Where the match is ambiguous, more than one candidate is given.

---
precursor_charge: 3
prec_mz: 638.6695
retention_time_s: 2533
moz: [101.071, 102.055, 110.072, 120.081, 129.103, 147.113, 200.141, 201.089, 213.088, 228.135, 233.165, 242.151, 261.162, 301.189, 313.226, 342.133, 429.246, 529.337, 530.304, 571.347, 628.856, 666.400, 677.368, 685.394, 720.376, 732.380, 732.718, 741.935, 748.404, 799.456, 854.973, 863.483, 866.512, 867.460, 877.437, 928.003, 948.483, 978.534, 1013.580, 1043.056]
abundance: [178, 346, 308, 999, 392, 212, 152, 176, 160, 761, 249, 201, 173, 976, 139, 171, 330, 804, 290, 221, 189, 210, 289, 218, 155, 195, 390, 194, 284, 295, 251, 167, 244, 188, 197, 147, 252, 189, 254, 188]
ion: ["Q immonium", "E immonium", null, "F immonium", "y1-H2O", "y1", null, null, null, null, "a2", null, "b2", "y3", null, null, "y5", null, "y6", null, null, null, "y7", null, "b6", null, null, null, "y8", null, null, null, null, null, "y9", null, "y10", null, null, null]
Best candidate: FLSQPFFVAEAFTGAPGK, probability 99%
Mods: none | Formula: C93H132N20O24 | Mass error: +7.5 ppm | Matched intensity: 45% | Protein: ATP synthase subunit beta (atpD, A0A8S0XAE2) | Precursor neutral mass: 1912.987 Da | Residues the ladder does not order: F1-L2, S3-F6, F7-V8, G14-A15, P16-G17
Probably mixed in: GGLLQETEQDLLDKFSLHPLATK, 4+, precursor 639.10. Ions: b3 228.135, y5 529.337, y6 666.400, y8 866.512, y9 1013.580

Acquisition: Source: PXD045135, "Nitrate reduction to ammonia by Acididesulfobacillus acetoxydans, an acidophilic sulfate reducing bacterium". The origin of the sample is Acididesulfobacillus acetoxydans. Sample conditions: strain: DSM 29876; material: cells; medium: anoxic basal medium with glycerol and yeast extract; time: mid-exponential phase; treatment: nitrate as electron acceptor (20 mM nitrate). Enzyme: trypsin. The spectra come from Orbitrap Exploris 480, and fragmentation was by HCD.